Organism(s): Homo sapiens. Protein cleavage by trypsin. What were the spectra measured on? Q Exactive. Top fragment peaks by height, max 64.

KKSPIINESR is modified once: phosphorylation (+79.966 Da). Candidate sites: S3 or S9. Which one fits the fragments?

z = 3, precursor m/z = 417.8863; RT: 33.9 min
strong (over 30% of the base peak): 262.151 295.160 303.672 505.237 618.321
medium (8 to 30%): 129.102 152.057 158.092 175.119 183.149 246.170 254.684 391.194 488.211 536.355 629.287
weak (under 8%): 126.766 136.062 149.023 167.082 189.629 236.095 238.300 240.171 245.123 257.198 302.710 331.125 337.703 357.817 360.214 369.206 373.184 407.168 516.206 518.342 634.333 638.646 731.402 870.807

There is a fit between y2+ at 262.151, y4+ at 505.237 and y5+ at 618.321 and S3, and none between y2+ at 262.151, y4+ at 505.237 and y5+ at 618.321 and S9. S3 carries the modification: KKS[Phospho]PIINESR.

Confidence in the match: 99%
Labelled peaks: 129.102 b2++, 158.092 y1-NH3+, 175.119 y1+, 240.171 b2-NH3+, 245.123 y2-NH3+, 257.198 b2+, 262.151 y2+, 331.125 internal NES, 373.184 y3-H2O+, 391.194 y3+, 407.168 b3-NH3+, 488.211 y4-NH3+, 505.237 y4+, 536.355 b5-H3PO4+, 618.321 y5+, 634.333 b5+, 731.402 y6+